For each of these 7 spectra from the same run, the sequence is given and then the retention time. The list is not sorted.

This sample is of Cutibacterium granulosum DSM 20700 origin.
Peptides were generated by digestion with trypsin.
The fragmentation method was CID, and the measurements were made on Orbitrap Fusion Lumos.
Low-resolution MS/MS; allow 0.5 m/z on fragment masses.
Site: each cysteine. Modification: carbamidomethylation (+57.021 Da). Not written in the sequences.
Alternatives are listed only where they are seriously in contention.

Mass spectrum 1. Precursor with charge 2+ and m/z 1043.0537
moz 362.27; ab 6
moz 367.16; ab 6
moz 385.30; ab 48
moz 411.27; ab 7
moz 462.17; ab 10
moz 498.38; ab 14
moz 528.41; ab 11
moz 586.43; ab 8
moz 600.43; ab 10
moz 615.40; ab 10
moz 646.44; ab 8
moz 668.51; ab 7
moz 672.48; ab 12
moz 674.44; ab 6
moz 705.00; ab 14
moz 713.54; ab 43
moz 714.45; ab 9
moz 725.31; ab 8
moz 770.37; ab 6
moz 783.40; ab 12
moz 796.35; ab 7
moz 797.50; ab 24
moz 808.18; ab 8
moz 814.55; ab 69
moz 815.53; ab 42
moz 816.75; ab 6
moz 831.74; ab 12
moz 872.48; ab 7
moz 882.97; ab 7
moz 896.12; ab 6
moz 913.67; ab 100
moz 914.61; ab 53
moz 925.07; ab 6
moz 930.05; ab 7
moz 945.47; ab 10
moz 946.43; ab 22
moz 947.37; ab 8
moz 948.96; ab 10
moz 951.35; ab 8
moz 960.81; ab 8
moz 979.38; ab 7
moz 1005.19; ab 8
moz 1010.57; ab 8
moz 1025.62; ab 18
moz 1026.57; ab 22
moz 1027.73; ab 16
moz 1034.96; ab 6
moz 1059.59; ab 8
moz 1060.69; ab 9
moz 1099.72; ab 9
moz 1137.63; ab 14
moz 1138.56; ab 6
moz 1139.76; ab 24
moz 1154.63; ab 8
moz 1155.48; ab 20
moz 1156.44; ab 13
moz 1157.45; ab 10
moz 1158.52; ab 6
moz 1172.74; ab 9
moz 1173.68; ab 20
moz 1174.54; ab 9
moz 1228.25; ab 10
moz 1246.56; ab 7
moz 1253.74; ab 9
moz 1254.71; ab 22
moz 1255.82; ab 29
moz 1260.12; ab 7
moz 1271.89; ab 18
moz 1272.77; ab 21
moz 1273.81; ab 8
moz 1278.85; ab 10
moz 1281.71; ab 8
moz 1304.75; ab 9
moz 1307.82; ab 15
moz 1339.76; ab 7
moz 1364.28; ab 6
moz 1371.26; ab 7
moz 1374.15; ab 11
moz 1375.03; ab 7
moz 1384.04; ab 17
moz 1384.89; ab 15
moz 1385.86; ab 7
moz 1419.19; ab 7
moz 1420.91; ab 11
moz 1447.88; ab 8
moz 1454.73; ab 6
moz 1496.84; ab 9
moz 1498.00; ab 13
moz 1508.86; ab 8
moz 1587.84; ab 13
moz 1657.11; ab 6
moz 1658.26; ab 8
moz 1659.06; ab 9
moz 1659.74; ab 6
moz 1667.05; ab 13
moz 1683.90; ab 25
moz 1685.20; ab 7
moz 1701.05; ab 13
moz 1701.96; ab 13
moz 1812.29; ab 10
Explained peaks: [(385.30, "y3 +PIR"), (498.38, "y4 +L"), (713.54, "y6 +NT"), (814.55, "y7 +T"), (913.67, "y8 +V"), (1026.57, "y9 +I"), (1139.76, "y10 +L"), (1254.71, "y11 +D"), (1384.04, "y12 +E"), (1496.84, "y13 +I"), (1657.11, "y14 +C"), (872.48, "y15^2 +S"), (946.43, "b8"), (1059.59, "b9 +L"), (1172.74, "b10 +I"), (1587.84, "b14"), (1701.05, "b15 +L"), (367.16, "y3-18"), (797.50, "y7-17"), (411.27, "b4-18"), (1154.63, "b10-18"), (1155.48, "b10-17"), (1253.74, "b11-18"), (1683.90, "b15-17"), (674.44, "a6"), (714.45, "y6+i"), (815.53, "y7+i"), (914.61, "y8+i"), (947.37, "b8+i"), (1027.73, "y9+i"), (1156.44, "b10-17+i"), (1384.89, "y12+i"), (1701.96, "b15+i")]
Interpretation: LNNSCIEDLIVTNTLPIR 99%
Elution time: 71.3 minutes

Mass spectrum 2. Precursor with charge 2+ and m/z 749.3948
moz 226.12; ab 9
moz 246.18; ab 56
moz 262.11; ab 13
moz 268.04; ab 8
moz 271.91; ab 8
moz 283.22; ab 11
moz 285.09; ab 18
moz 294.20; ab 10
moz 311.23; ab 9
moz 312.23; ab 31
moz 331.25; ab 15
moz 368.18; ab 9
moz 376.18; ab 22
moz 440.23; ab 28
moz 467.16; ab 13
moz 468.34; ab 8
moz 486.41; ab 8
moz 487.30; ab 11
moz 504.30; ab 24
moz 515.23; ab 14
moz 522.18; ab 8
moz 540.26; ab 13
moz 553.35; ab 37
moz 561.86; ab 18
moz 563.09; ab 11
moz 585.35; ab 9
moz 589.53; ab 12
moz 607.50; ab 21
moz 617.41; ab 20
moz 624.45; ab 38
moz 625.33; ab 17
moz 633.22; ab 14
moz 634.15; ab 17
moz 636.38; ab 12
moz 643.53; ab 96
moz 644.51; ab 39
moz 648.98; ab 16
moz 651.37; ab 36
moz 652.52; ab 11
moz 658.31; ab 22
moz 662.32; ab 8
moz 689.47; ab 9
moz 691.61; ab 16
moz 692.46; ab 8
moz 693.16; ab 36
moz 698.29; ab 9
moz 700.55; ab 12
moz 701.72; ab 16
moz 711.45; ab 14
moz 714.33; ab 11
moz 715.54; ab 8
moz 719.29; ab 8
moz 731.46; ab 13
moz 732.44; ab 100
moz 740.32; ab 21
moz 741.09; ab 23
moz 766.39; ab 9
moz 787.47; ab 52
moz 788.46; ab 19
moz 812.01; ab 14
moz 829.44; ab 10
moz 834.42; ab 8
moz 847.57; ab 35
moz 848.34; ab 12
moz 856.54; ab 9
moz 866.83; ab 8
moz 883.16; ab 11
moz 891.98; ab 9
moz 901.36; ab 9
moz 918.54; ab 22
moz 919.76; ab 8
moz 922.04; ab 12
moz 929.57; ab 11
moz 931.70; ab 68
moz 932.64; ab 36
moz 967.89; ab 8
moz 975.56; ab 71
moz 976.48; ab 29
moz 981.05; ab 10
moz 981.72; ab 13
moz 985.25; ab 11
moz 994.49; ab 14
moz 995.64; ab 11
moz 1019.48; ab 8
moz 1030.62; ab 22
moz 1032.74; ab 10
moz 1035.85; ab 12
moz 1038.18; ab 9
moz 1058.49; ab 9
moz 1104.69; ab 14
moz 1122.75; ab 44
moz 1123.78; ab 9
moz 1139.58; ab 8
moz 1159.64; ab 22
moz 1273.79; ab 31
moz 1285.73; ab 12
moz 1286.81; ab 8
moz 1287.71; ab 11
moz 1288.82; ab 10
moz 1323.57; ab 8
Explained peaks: [(312.23, "y2 +HR"), (440.23, "y3 +Q"), (553.35, "y4 +L"), (624.45, "y5 +A"), (787.47, "y6 +Y"), (918.54, "y7 +M"), (975.56, "y8 +G"), (1122.75, "y9 +F"), (561.86, "y9^2"), (1285.73, "y10 +Y"), (643.53, "y10^2"), (693.16, "y11^2 +V"), (376.18, "b3 +LVY"), (711.45, "b6 +FGM"), (1058.49, "b9 +YAL"), (1323.57, "b11 +QH"), (662.32, "b11^2"), (294.20, "y2-18"), (856.54, "b7-18"), (625.33, "y5+i"), (788.46, "y6+i"), (976.48, "y8+i"), (1123.78, "y9+i"), (1286.81, "y10+i")]
Interpretation: LVYFGMYALQHR 90%
Elution time: 53.2 minutes

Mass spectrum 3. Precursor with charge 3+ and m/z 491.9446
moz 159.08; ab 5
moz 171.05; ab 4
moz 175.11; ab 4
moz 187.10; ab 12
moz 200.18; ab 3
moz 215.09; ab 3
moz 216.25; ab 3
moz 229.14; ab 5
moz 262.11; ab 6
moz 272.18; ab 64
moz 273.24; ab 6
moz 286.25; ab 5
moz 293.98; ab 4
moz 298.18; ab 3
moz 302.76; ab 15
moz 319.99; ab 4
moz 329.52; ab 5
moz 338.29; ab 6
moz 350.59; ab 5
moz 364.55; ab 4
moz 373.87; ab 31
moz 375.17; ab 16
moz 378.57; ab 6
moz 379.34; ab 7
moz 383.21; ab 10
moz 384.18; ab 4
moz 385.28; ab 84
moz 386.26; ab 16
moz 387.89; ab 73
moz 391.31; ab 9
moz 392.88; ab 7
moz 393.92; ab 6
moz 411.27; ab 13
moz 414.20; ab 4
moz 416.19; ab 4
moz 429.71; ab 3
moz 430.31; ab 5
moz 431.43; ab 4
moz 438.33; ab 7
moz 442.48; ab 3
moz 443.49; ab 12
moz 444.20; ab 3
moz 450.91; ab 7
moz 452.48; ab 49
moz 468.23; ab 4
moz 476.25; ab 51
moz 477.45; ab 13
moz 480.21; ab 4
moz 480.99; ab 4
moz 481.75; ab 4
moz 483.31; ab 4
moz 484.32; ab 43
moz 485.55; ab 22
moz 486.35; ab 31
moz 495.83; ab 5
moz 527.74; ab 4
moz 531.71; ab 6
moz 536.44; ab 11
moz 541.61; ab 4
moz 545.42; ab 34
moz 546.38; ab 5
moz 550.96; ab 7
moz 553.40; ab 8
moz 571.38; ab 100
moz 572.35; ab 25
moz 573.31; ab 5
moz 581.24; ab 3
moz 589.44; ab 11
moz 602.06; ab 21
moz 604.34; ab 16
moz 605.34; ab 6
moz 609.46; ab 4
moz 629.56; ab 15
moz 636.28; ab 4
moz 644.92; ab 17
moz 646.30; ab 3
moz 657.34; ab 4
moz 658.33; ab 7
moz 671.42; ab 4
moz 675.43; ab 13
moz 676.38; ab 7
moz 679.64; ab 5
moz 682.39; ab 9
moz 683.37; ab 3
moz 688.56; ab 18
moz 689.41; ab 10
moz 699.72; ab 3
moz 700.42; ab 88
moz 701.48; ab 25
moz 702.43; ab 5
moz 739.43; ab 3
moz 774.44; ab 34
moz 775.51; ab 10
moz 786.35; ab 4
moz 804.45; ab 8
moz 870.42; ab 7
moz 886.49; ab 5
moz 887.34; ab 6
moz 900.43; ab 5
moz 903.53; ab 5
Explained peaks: [(175.11, "y1 +R"), (272.18, "y2 +P"), (385.28, "y3 +L"), (484.32, "y4 +V"), (571.38, "y5 +S"), (700.42, "y6 +E"), (604.34, "b5"), (302.76, "b5^2"), (675.43, "b6 +A"), (774.44, "b7 +V"), (387.89, "b7^2"), (903.53, "b8 +E"), (452.48, "b8^2"), (545.42, "b10^2 +SV"), (602.06, "b11^2 +L"), (553.40, "y5-18"), (682.39, "y6-18"), (391.31, "y7-18^2"), (536.44, "b10-18^2"), (443.49, "b8-18^2 or y12-18^3"), (486.35, "p-18^3"), (386.26, "y3+i"), (572.35, "y5+i"), (605.34, "b5+i"), (676.38, "b6+i"), (701.48, "y6+i"), (775.51, "b7+i")]
Interpretation: KRGFDAVESVLPR 99%
Elution time: 35.9 minutes

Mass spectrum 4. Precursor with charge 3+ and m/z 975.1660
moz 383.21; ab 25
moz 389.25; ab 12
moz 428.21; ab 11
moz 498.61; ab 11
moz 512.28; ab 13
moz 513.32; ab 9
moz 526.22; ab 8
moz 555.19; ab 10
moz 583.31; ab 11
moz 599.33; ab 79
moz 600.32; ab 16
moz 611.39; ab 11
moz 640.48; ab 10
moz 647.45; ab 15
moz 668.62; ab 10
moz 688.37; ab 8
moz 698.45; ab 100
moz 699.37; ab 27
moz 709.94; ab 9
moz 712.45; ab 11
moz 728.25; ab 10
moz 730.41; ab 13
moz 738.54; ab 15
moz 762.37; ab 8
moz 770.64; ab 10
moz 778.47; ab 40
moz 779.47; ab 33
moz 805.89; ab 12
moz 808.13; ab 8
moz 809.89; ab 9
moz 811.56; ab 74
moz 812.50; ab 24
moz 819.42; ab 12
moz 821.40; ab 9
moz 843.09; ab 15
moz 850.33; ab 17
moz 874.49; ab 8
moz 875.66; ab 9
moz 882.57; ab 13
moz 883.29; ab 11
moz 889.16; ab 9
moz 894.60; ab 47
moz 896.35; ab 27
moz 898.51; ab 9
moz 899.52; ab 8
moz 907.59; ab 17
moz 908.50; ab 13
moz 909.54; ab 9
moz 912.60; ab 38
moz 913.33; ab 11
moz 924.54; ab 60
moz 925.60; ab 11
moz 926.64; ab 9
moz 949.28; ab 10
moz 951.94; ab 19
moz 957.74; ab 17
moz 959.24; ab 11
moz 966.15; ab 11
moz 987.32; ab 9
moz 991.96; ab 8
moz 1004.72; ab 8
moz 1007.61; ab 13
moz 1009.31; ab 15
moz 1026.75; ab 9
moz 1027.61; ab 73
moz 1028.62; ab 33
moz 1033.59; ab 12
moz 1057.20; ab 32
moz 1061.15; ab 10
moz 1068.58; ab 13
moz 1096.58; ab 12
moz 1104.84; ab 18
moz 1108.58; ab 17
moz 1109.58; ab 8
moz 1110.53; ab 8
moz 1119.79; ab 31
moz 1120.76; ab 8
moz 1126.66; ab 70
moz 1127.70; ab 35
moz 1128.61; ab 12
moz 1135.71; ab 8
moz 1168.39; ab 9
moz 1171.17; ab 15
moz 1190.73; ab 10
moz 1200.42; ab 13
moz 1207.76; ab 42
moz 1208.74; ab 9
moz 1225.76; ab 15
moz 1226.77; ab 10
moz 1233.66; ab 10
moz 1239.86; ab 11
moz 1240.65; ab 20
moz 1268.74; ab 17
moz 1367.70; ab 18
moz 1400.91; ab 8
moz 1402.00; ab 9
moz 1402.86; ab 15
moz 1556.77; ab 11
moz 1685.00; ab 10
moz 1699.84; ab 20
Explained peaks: [(383.21, "y3 +AHR"), (512.28, "y4 +E"), (599.33, "y5 +S"), (698.45, "y6 +V"), (912.60, "y8 +TL"), (1027.61, "y9 +D"), (1239.86, "y11 +IV"), (1367.70, "y12 +Q"), (850.33, "y15^2 +SED"), (1171.17, "y21^2"), (389.25, "b3 +IFQ"), (583.31, "b5 +HG"), (712.45, "b6 +E"), (924.54, "b8 +VI"), (1225.76, "b11 +TTV"), (1556.77, "b14 +SED"), (1685.00, "b15 +Q"), (843.09, "b15^2"), (949.28, "b17^2 +IV"), (894.60, "y8-18"), (907.59, "b8-17"), (1007.61, "b9-18"), (1207.76, "b11-18"), (811.56, "y7 or b7"), (1057.20, "b19^2 or y19^2"), (1108.58, "b10-18 or y10-18"), (1126.66, "y10 or b10"), (600.32, "y5+i"), (699.37, "y6+i"), (908.50, "b8-17+i"), (925.60, "b8+i"), (1028.62, "y9+i"), (1226.77, "b11+i")]
Interpretation: IFQHGEVITTVSEDQIVDTLVSEAHR 99%
Elution time: 65.4 minutes

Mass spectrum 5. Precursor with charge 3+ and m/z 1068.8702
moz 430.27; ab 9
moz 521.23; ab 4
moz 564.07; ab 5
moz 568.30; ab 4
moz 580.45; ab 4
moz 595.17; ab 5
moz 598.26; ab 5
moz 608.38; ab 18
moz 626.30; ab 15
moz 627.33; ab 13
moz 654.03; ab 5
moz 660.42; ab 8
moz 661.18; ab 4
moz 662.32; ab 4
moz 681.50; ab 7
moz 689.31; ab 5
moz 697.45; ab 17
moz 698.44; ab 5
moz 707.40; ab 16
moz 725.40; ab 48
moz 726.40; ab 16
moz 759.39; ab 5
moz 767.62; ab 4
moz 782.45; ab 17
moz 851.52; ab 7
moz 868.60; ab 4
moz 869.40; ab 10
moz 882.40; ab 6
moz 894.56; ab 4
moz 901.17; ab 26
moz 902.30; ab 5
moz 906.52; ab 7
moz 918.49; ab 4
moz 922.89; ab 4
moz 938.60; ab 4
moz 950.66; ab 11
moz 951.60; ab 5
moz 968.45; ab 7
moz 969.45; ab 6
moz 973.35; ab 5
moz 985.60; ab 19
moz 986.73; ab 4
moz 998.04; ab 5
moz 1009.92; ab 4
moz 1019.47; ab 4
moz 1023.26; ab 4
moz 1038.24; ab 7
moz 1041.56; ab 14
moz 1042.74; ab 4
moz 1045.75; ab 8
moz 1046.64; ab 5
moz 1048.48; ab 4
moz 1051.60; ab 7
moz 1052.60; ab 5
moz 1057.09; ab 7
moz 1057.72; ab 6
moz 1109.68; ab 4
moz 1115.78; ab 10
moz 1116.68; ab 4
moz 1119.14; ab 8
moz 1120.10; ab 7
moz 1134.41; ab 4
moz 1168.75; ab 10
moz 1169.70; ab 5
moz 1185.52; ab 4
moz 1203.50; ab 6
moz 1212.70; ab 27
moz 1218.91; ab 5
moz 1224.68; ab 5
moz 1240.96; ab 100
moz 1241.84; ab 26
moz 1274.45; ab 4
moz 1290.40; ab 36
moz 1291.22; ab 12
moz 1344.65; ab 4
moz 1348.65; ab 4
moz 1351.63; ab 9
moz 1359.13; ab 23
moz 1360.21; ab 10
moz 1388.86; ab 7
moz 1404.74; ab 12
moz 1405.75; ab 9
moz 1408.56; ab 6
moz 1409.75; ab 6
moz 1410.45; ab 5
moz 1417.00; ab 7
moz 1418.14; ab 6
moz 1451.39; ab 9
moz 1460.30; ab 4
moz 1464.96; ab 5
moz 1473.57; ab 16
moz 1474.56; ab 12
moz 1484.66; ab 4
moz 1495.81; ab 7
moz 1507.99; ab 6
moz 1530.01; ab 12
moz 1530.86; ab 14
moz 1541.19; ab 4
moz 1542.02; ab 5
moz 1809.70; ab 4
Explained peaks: [(430.27, "y4"), (660.42, "y6 +TE"), (985.60, "y9 +PEV"), (901.17, "y15^2"), (1045.75, "y18^2 +SSD"), (1119.14, "y19^2 +F"), (1168.75, "y20^2 +V"), (1240.96, "y22^2 +GS"), (1290.40, "y23^2 +V"), (1359.13, "y24^2 +H"), (626.30, "b7"), (725.40, "b8 +V"), (782.45, "b9 +G"), (869.40, "b10 +S"), (968.45, "b11 +V"), (1404.74, "b15"), (1473.57, "b28^2"), (1530.01, "b29^2 +I"), (1224.68, "y11-18"), (608.38, "b7-18"), (707.40, "b8-18"), (851.52, "b10-18"), (697.45, "y18^3 or a8"), (726.40, "b8+i"), (986.73, "y9+i"), (1405.75, "b15+i")]
Interpretation: ASGATTHVGSVFSSDFFYTTRPEVTEGLIK 99%
Elution time: 62.1 minutes

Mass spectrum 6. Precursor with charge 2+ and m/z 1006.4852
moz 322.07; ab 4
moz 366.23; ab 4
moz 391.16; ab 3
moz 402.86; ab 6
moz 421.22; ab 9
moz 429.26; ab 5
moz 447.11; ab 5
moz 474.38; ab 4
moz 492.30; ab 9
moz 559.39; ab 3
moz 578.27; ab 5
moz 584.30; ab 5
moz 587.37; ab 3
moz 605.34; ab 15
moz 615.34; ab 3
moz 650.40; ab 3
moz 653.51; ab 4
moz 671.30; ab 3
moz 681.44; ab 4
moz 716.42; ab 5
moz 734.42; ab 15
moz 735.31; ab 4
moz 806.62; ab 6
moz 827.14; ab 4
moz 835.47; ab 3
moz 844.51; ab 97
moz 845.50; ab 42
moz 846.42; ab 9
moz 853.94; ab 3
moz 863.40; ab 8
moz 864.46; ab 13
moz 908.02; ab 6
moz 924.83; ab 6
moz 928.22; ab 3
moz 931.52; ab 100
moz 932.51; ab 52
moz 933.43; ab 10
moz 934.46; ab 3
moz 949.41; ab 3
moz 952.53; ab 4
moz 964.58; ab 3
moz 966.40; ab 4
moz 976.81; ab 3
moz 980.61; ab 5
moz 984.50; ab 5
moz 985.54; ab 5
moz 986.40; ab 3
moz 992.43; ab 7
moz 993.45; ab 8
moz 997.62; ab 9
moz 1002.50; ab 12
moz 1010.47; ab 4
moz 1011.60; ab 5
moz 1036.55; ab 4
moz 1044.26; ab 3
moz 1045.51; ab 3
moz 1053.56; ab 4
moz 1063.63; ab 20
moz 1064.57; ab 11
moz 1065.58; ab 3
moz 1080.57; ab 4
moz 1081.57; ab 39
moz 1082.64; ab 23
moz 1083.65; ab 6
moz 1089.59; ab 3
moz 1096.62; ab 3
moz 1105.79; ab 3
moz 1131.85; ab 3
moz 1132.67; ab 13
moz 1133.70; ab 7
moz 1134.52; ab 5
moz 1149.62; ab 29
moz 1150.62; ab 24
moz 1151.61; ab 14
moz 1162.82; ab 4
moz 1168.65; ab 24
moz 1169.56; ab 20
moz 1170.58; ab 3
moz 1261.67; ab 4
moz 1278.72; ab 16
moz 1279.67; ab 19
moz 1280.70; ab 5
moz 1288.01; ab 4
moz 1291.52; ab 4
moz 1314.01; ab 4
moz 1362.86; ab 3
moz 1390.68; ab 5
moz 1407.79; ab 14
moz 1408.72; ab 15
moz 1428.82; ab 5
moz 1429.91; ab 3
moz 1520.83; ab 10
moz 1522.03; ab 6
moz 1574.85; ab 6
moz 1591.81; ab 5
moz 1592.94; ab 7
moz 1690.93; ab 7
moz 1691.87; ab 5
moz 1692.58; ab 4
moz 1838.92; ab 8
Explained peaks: [(421.22, "y3 +VFR"), (584.30, "y4 +Y"), (844.51, "y6 +PY"), (931.52, "y7 +S"), (1002.50, "y8 +A"), (1149.62, "y9 +F"), (1278.72, "y10 +E"), (1407.79, "y11 +E"), (1520.83, "y12 +L"), (853.94, "y13^2 +W"), (492.30, "b4"), (605.34, "b5 +L"), (734.42, "b6 +E"), (863.40, "b7 +E"), (1010.47, "b8 +F"), (1081.57, "b9 +A"), (1168.65, "b10 +S"), (1428.82, "b12 +PY"), (1591.81, "b13 +Y"), (1690.93, "b14 +V"), (984.50, "y8-18"), (1132.67, "y9-17"), (1261.67, "y10-17"), (1390.68, "y11-17"), (474.38, "b4-18"), (587.37, "b5-18"), (716.42, "b6-18"), (992.43, "b8-18"), (1063.63, "b9-18"), (835.47, "a7"), (1053.56, "a9"), (997.62, "p-18^2"), (735.31, "b6+i"), (845.50, "y6+i"), (932.51, "y7+i"), (1064.57, "b9-18+i"), (1082.64, "b9+i"), (1133.70, "y9-17+i"), (1169.56, "b10+i"), (1408.72, "y11+i"), (1429.91, "b12+i"), (1522.03, "y12+i"), (1691.87, "b14+i")]
Interpretation: TGFWLEEFASPYYVFR 99%
Elution time: 78.7 minutes

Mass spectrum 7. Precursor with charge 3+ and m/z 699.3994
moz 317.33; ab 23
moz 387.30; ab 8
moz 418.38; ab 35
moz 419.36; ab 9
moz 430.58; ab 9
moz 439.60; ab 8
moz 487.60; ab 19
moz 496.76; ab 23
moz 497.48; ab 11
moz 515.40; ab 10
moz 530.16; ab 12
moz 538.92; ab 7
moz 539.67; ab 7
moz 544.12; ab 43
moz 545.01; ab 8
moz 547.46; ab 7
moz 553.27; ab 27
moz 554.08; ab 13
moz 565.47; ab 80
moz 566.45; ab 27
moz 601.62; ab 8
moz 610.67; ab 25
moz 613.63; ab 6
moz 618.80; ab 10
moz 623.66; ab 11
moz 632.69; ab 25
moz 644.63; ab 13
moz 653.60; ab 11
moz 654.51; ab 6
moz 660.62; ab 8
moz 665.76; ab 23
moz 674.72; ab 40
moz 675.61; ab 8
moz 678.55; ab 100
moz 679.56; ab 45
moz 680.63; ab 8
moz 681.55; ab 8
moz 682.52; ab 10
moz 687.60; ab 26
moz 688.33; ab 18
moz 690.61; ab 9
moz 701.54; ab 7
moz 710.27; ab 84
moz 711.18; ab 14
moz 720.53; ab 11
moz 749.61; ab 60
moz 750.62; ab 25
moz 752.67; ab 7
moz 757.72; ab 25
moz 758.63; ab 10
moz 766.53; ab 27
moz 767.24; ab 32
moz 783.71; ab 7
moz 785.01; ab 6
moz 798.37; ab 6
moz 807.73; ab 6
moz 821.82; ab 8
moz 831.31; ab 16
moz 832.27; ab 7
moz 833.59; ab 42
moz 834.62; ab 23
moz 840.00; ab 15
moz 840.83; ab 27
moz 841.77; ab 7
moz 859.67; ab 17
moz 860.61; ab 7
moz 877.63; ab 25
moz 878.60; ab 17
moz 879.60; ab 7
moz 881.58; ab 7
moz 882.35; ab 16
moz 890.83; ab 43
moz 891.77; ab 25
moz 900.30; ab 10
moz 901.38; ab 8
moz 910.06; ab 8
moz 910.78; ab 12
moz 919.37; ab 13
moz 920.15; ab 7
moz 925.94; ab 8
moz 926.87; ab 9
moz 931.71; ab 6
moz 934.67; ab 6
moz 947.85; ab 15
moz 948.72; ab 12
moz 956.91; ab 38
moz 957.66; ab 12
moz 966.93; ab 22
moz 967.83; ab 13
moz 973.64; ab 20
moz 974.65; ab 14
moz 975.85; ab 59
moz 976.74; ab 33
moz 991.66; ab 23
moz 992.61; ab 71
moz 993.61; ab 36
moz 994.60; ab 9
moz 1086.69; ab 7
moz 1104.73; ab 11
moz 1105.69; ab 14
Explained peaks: [(317.33, "y3 +GLK"), (418.38, "y4 +T"), (565.47, "y5 +F"), (678.55, "y6 +L"), (749.61, "y7 +A"), (877.63, "y8 +Q"), (992.61, "y9 +D"), (1105.69, "y10 +I"), (632.69, "y12^2 +GT"), (900.30, "y17^2"), (956.91, "y18^2 +L"), (720.53, "b7"), (833.59, "b8 +I"), (991.66, "b10 +GT"), (1104.73, "b11 +I"), (610.67, "b12^2 +D"), (674.72, "b13^2 +Q"), (710.27, "b14^2 +A"), (766.53, "b15^2 +L"), (840.00, "b16^2 +F"), (890.83, "b17^2 +T"), (919.37, "b18^2 +G"), (975.85, "b19^2 +L"), (547.46, "y5-18"), (660.62, "y6-18"), (973.64, "b10-18"), (544.12, "b11-18^2"), (757.72, "b15-18^2"), (881.58, "b17-18^2"), (910.06, "b18-18^2"), (419.36, "y4+i"), (566.45, "y5+i"), (679.56, "y6+i"), (750.62, "y7+i"), (834.62, "b8+i"), (878.60, "y8+i"), (993.61, "y9+i")]
Interpretation: AILADHVIGTIDQALFTGLK 99%
Elution time: 74.7 minutes